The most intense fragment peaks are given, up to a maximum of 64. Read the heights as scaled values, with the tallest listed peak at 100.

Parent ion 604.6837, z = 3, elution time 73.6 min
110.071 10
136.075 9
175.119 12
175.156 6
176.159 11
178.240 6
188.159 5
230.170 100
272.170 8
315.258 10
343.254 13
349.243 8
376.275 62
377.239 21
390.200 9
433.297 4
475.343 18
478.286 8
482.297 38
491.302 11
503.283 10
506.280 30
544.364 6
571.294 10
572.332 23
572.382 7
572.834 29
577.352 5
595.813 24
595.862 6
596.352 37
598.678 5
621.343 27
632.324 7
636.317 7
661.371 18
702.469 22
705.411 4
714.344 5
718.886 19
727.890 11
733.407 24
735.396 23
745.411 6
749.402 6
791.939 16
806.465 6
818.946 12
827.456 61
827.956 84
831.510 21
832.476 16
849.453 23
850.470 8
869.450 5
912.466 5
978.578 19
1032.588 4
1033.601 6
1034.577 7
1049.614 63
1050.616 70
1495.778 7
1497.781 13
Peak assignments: [(376.28, "y1"), (491.30, "y2"), (482.30, "y4²⁺"), (596.35, "y6²⁺"), (735.40, "y8²⁺"), (343.25, "b1"), (621.34, "b3"), (849.45, "b5"), (661.37, "b7²⁺"), (718.89, "b8²⁺"), (315.26, "a1"), (598.68, "precursor-H2O³⁺"), (136.08, "Imm-Y"), (230.17, "whole tag")]
Ranked matches:
1. (tmt)-LYDLDK(tmt)DDK(tmt): confident
Monoisotopic mass: 1811.0285 Da | Precursor error: +0.4 ppm | From protein: EF-hand domain-containing protein (CHP1, A0ABI7Y289) | Position in protein: 267-275 | Species: Felis catus | Neutral mass: 1811.029 Da | Stretches of unproven order: Y2-D3, L4-D5, K6-D7

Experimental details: Sample species: Felis catus. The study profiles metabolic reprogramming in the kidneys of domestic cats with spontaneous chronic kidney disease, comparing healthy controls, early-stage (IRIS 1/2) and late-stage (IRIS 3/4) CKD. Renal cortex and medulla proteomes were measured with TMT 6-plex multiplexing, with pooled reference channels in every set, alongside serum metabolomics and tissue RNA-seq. Tissue bead-beaten in RIPA, spiked with beta-lactoglobulin, reduced, alkylated, acetone precipitated, trypsin/Lys-C digested, TMT 6-plex labelled, pooled, RP and SCX cleaned; nanoLC-MS/MS on Orbitrap Fusion Lumos, three injections per TMT set. Experimental condition: material: kidney cortex. Protease for the digest: trypsin. Instrument | Orbitrap Fusion Lumos.